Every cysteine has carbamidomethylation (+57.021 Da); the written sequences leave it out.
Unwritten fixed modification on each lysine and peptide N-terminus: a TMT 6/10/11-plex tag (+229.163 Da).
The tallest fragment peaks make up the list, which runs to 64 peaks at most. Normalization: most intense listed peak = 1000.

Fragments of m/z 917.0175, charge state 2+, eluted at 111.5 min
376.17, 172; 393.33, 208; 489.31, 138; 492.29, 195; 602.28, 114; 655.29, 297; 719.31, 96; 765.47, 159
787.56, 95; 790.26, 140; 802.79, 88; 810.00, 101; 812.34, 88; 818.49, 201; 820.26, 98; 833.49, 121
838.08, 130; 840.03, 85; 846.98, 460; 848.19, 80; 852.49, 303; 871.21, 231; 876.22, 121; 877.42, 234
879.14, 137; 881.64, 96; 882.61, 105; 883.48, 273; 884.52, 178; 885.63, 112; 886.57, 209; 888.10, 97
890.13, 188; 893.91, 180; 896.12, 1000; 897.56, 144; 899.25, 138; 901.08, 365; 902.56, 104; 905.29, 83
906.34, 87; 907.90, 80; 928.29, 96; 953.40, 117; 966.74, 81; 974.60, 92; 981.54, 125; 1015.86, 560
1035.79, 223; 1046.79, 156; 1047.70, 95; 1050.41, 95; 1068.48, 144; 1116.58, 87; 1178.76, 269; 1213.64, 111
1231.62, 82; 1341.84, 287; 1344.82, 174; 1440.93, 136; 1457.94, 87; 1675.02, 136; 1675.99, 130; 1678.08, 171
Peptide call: YVYYYSYLLK (0.99)
Formula: C87[13C]8H135N13[15N]2O21
Calculated monoisotopic mass: 1832.0166 Da
Bonds covered: 9 of 9
Protein match: Phosphatidylinositol 3,4,5-trisphosphate 3-phosphatase and dual-specificity protein phosphatase PTEN (PTEN, P60484)
Protein positions: 174-183
Order taken from the database: none
Fragment ions: 376.17 -> y(1), 393.33 -> b(1), 489.31 -> y(2), 492.29 -> b(2), 602.28 -> y(3), 655.29 -> b(3), 765.47 -> y(4), 818.49 -> b(4), 852.49 -> y(5), 907.90 -> precursor-H2O²⁺, 981.54 -> b(5), 1015.86 -> y(6), 1050.41 -> b(6)-H2O, 1068.48 -> b(6), 1178.76 -> y(7), 1213.64 -> b(7)-H2O, 1231.62 -> b(7), 1341.84 -> y(8), 1344.82 -> b(8), 1440.93 -> y(9), 1457.94 -> b(9)

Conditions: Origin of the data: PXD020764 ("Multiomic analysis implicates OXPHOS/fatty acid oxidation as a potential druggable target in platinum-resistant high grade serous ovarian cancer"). Organism(s): Homo sapiens. Cell lysates digested, acetyl-lysine peptides enriched with an antibody, TMT-10plex labelled with a pooled bridge channel, analysed by LC-MS/MS on an Orbitrap Fusion. The sample: material: cells; health: high grade serous ovarian cancer; extract: acetyl-lysine peptide enrichment (acetylome); multiplexed conditions: cell line pairs (platinum-sensitive and resistant), carboplatin 8 h, 24 h or vehicle, plus bridge channel. The digesting enzyme was trypsin. MS instrument: Orbitrap Fusion | fragmentation: CID. MS2 resolution: low (0.5 m/z tolerance).